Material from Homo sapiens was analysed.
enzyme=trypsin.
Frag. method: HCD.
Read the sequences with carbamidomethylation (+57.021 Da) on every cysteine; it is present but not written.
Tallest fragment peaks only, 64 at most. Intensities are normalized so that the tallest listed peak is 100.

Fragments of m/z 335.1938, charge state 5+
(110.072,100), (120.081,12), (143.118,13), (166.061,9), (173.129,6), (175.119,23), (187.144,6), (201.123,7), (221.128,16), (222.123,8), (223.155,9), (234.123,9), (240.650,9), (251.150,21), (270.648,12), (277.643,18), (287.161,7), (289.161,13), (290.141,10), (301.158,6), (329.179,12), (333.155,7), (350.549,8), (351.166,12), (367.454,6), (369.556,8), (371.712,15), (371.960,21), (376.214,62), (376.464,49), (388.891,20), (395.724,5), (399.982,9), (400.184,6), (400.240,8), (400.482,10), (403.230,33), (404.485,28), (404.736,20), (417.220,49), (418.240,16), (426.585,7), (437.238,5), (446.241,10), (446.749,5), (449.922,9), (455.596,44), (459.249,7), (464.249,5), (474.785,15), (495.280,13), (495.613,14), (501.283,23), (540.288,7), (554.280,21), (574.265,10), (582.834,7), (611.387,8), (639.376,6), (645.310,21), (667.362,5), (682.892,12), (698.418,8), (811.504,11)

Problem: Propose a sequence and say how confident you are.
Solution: GLHSLDRLLLHQNR
Confidence: confident

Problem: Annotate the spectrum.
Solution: 110.072 (H immonium) | 143.118 (a2) | 175.119 (y1) | 277.643 (y4²⁺) | 289.161 (y2) | 350.549 (y8³⁺) | 388.891 (y9³⁺) | 417.220 (y3) | 426.585 (y10³⁺) | 446.749 (b8²⁺) | 455.596 (y11³⁺) | 501.283 (y12³⁺) | 554.280 (y4) | 582.834 (y9²⁺) | 639.376 (y10²⁺) | 667.362 (y5) | 682.892 (y11²⁺)